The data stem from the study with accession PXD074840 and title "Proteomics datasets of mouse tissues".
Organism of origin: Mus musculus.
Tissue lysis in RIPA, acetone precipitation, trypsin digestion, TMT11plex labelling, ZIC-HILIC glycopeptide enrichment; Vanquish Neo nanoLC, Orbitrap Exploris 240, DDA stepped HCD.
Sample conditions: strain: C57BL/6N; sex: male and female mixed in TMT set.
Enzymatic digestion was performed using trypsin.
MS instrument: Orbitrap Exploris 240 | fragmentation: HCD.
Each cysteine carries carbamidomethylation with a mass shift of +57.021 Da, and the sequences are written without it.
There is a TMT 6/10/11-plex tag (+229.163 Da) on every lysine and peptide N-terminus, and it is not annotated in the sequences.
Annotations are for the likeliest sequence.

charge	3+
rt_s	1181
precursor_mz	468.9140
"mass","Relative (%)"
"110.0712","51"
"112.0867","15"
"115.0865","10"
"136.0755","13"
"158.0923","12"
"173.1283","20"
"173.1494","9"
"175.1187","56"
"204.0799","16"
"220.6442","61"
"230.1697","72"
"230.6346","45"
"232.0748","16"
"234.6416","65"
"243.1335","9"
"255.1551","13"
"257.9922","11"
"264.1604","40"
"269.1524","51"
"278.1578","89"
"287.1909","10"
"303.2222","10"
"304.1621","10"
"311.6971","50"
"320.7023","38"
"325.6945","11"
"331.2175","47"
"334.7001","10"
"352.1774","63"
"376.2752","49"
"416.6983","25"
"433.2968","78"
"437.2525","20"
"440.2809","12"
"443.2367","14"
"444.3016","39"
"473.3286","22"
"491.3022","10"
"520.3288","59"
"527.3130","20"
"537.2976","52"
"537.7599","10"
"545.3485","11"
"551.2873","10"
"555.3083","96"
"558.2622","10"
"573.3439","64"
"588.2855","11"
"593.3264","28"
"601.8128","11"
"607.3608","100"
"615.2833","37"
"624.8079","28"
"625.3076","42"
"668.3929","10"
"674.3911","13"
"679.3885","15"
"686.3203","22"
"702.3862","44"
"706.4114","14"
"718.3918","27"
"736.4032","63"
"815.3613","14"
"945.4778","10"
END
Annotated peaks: 112.0867 [immonium R-NH3] | 158.0923 [y1-NH3] | 175.1187 [y1] | 230.1697 [intact tag] | 230.6346 [y3^2+] | 303.2222 [a1] | 304.1621 [y2] | 331.2175 [b1] | 352.1774 [y6^2+] | 416.6983 [y7^2+] | 443.2367 [y3-NH3] | 444.3016 [b2] | 537.7599 [y9^2+] | 545.3485 [a3] | 551.2873 [b8^2+] | 558.2622 [y4-NH3] | 573.3439 [b3] | 615.2833 [y5-NH3] | 674.3911 [a4] | 686.3203 [y6-NH3] | 702.3862 [b4] | 815.3613 [y7-NH3] | 945.4778 [b7]
Hits: {"TLEEAGDRER": "confident"}
Precursor error: -0.4 ppm
Matched intensity: 32%
Backbone bonds with an ion: 7 of 9
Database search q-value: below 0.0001
Protein: AHNAK nucleoprotein 2 (Ahnak2, A0A7N9VR94)
Protein's organism: Mus musculus
Measured neutral mass: 1403.720 Da
Order not fixed by the main ion series: A5-D7